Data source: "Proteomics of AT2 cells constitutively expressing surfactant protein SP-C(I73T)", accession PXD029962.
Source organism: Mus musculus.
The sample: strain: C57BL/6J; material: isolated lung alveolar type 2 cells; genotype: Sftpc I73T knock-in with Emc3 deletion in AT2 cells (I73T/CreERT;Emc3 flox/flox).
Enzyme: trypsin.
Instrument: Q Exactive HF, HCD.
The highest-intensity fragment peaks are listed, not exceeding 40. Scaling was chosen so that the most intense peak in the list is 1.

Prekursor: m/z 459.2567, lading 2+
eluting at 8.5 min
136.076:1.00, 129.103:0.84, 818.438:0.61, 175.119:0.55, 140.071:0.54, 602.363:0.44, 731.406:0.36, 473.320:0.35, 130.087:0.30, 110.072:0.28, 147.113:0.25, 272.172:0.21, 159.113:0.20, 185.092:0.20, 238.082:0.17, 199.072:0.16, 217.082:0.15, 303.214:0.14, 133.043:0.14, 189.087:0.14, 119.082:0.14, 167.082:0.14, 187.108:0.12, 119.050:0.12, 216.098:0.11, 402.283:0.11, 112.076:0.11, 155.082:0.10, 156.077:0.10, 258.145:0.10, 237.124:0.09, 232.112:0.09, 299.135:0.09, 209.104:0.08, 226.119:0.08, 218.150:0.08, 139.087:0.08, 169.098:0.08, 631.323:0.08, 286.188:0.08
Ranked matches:
- VSEEAVKR (almost certain, 99%)
Mods: none
Precursor error: +1.1 ppm
Cleavages seen: 7 of 7
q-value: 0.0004
Residues whose order the peaks leave open: none
Labelled peaks: 159.11 = a2 | 169.10 = b2-H2O | 175.12 = y1 | 187.11 = b2 | 286.19 = y2-NH3 | 303.21 = y2 | 402.28 = y3 | 473.32 = y4 | 602.36 = y5 | 731.41 = y6 | 818.44 = y7